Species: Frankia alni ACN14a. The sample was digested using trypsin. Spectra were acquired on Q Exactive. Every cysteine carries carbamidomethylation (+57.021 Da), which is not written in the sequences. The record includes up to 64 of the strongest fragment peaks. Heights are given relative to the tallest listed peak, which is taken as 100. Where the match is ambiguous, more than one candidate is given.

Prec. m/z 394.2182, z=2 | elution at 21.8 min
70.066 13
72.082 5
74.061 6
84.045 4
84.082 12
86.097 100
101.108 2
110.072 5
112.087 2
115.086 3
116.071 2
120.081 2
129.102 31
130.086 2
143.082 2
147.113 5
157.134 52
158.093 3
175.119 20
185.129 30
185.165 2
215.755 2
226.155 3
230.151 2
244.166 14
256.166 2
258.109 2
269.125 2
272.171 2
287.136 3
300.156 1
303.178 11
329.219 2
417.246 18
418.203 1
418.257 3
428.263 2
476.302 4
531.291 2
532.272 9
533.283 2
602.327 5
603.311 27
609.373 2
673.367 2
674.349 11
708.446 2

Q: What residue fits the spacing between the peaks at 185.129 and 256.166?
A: For a gap of 71.037, the match is alanine (A), with residue mass 71.037.

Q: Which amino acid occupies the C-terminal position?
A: The residue is arginine (R).

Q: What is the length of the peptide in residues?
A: Its length is 7 residues.

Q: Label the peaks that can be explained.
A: 175.119 [y1], 417.246 [y3], 532.272 [y4], 603.311 [y5], 674.349 [y6], 185.129 [b2], 256.166 [b3], 158.093 [y1-NH3], 287.136 [y2-NH3], 157.134 [a2], 115.086 [int AA-CO], 143.082 [int AA], 258.109 [int AAD], 300.156 [int ADI], 84.045 [Imm-E-H2O], 86.097 [Imm-L/I], 112.087 [Imm-R-NH3]

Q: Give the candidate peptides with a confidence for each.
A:
#1 LAADIER (high)

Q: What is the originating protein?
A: Leucine--tRNA ligase (leuS, Q0RCJ1), residues 60 to 66.